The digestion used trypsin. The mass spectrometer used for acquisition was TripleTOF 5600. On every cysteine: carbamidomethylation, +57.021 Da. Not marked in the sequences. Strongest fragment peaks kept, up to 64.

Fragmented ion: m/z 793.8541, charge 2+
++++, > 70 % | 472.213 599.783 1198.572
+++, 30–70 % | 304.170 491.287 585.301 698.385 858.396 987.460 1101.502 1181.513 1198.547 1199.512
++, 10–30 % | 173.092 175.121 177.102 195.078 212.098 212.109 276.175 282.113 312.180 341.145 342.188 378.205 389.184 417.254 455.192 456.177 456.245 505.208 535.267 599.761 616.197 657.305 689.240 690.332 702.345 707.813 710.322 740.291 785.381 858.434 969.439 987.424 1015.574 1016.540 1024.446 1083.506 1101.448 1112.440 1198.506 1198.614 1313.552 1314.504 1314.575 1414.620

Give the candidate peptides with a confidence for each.
* ATTDPNECLICHR, probability 0.99

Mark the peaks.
{"y1": 175.121, "y2": 312.180, "y3": 472.213, "y4": 585.301, "y5": 698.385, "y6": 858.396, "y7": 987.460, "y8": 1101.502, "y9": 1198.547, "y9^2": 599.783, "y10": 1313.552, "y10^2": 657.305, "y11": 1414.620, "y11^2": 707.813, "b2": 173.092, "y3-NH3": 455.192, "y7-H2O": 969.439, "y8-H2O": 1083.506, "y9-NH3": 1181.513, "DPNE internal": 456.177}

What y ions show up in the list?
y1, y2, y3, y4, y5, y6, y7, y8, y9, y10 and y11.

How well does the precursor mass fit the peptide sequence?
Error in ppm: -2.6 (calculated m/z 793.8561).

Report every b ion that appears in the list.
b2.

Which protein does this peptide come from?
Sal-like protein 4 (SALL4, Q9UJQ4), residues 561 to 573.